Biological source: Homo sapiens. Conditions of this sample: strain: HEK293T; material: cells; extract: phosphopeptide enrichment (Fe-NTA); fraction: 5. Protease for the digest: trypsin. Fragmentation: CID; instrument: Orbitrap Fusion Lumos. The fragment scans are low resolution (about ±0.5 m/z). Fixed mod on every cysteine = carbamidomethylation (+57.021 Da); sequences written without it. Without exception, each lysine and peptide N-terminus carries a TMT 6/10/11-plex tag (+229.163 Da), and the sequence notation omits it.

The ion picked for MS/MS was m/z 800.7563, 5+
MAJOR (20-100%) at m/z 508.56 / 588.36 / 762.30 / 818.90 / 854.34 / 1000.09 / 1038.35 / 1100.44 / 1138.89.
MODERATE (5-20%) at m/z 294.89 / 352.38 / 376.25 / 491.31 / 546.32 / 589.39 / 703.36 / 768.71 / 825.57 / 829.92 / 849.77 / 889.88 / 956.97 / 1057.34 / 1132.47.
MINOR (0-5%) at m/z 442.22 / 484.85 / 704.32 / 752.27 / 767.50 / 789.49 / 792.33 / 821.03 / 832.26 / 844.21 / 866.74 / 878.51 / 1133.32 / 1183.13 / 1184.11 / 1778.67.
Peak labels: y1+ 376.25; y2+ 491.31; y3+ 588.36; y3++ 294.89; y4+ 703.36; y4++ 352.38; y19++ 1183.13; b13++ 818.90; y14-H3PO4++ 878.51; a5+ 767.50; b19+++ or b12++ 762.30; y3+ iso1 589.39; y4+ iso1 704.32
Match: M[Oxidation]LPHAPGVQM[Oxidation]QAIPEDAVHEDS[Phospho]GDEDGEDPDK
Confidence in the match: good, 90%
Competing matches: nothing close
Molecular formula: C158[13C]8H258N41[15N]2O65PS2 | Monoisotopic mass: 3998.7593 Da | Share of listed intensity explained: 31% | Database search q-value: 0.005 | Protein: Histone deacetylase 2 (HDAC2, Q92769) | Position in protein: 373-404 | Organism: Homo sapiens | Neutral mass: 3998.745 Da